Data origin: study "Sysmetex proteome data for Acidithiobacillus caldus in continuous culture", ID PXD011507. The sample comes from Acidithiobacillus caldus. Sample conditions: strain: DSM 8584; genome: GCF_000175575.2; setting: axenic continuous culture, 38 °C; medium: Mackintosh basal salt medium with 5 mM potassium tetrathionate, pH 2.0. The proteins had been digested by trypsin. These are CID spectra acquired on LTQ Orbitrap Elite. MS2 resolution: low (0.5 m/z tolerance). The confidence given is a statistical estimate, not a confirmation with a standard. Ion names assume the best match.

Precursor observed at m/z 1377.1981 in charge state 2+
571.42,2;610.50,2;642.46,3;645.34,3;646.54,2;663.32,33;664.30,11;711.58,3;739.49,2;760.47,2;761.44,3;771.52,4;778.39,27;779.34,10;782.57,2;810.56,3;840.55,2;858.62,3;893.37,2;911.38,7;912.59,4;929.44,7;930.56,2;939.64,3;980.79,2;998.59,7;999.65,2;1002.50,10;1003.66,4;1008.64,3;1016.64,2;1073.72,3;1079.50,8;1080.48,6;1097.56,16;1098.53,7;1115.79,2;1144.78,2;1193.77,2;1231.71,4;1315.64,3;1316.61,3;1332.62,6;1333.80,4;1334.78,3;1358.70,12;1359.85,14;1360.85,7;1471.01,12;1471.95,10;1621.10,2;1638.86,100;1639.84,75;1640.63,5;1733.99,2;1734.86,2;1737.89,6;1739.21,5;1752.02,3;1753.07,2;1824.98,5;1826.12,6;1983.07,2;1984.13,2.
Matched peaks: y9+ 1002.50, y10+ +A 1073.72, y12+ +SA 1231.71, y15+ +PAA 1471.01, y17+ +PA 1638.86, y18+ +V 1737.89, y19+ +S 1824.98, y21+ +SA 1983.07, b6+ 571.42, b7+ +A 642.46, b10+ +ESA 929.44, b10-H2O+ 911.38, b11-H2O+ 998.59, b12-H2O+ 1097.56, b20-NH3+ 1734.86, b10+ 13C 930.56, b11-H2O+ 13C 999.65, y9+ 13C 1003.66, y15+ 13C 1471.95, y17+ 13C 1639.84, y19+ 13C 1826.12, y21+ 13C 1984.13
Potential peptides:
* AAVEAEAESASVPAPAASAAPAENAYPIK 90%
Formula: C120H189N31O43; Theoretical neutral mass: 2752.3556 Da; Error: +9.5 ppm; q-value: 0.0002; Precursor neutral mass: 2752.382 Da